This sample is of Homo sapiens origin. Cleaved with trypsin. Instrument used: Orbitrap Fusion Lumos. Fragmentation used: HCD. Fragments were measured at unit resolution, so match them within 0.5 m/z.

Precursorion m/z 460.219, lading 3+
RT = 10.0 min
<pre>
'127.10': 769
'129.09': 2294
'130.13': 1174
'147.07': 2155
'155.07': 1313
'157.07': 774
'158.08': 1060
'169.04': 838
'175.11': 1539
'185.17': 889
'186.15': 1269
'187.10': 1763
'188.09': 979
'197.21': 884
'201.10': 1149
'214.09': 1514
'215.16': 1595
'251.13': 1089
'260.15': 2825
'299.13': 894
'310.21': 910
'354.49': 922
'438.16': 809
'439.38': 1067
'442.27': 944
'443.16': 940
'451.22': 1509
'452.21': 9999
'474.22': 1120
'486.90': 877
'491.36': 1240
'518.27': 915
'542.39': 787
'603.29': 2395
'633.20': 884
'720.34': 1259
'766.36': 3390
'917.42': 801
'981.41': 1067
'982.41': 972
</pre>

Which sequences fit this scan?
VNALNM[Oxidation]SDAHYK
Conf.: secure, 99%
Runners-up: none found

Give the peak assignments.
- 129.09: y_1-H2O
- 147.07: y_1
- 186.15: a_2
- 214.09: b_2
- 310.21: y_2
- 491.36: y_8(2+)
- 518.27: y_4
- 633.20: y_5
- 720.34: y_6
- 981.41: y_8

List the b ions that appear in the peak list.
b2.